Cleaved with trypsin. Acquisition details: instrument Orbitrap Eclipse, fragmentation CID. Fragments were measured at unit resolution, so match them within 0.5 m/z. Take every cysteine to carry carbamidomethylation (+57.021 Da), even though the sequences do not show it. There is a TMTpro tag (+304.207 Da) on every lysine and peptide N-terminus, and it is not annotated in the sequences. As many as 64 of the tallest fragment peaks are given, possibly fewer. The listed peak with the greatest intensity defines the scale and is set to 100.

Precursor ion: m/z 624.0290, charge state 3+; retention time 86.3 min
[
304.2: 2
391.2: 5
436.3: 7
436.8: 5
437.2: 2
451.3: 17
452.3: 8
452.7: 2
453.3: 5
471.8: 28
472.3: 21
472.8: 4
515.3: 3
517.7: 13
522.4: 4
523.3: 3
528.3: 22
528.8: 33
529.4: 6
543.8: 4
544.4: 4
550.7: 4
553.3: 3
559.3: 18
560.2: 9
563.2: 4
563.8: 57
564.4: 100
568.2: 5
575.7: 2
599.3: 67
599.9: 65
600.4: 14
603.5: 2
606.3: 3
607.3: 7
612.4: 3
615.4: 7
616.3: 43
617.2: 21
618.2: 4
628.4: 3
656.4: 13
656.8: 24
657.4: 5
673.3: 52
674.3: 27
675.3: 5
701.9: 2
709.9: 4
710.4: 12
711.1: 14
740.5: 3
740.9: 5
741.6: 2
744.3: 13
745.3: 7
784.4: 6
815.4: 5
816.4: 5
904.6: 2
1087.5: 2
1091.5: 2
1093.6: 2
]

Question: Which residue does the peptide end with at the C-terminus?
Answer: Arginine (R)

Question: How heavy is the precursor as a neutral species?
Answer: With 1.00728 as the proton mass, (m/z − 1.00728) × 3 = 1869.065 Da.

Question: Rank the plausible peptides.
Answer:
1. SLPVVAALAAGGPASER (99%)

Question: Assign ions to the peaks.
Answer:
304.2  y2 +ER
391.2  y3 +S
559.3  y5 +PA
616.3  y6 +G
673.3  y7 +G
744.3  y8 +A
815.4  y9 +A
471.8  b7++
528.8  b8++ +L
563.8  b9++ +A
599.3  b10++ +A
656.8  b12++ +GG
617.2  y6 iso1
674.3  y7 iso1
745.3  y8 iso1

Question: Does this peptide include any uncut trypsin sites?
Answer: No.